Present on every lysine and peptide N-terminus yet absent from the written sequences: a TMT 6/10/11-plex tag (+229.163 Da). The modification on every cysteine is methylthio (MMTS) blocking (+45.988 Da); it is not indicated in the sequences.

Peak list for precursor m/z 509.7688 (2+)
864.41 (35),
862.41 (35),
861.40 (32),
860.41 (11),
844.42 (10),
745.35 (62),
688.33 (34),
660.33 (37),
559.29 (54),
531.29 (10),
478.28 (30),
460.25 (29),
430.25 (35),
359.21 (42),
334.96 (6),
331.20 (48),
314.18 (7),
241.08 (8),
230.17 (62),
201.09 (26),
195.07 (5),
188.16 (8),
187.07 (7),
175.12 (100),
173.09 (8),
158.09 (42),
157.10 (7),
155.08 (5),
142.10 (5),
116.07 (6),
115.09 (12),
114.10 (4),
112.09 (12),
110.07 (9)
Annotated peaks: 175.12 y1, 331.20 y3, 460.25 y4, 660.33 y6, 359.21 b1, 430.25 b2, 559.29 b3, 688.33 b4, 745.35 b5, 844.42 b6, 158.09 y1-NH3, 314.18 y3-NH3, 531.29 a3, 157.10 int(GV), 173.09 int(AE-CO), 187.07 int(EG), 201.09 int(AE), 112.09 Imm-R-NH3, 230.17 whole tag
ID: EAEEGVR
Probability: 99%
Formula: C39[13C]4H72N11[15N]O16; Error: -6.2 ppm; Share of listed intensity explained: 75%; Backbone bonds with an ion: 6 of 6; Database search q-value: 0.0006; Precursor neutral mass: 1017.523 Da; Order not fixed by the main ion series: none

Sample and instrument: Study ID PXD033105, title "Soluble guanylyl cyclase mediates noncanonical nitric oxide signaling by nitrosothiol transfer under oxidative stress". The study covers Mus musculus and Rattus norvegicus. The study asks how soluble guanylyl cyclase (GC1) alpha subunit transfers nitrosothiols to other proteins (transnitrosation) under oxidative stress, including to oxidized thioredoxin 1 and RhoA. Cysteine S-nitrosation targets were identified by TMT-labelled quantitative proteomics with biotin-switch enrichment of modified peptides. Protein digestion was performed with trypsin. Spectra were acquired on Q Exactive HF.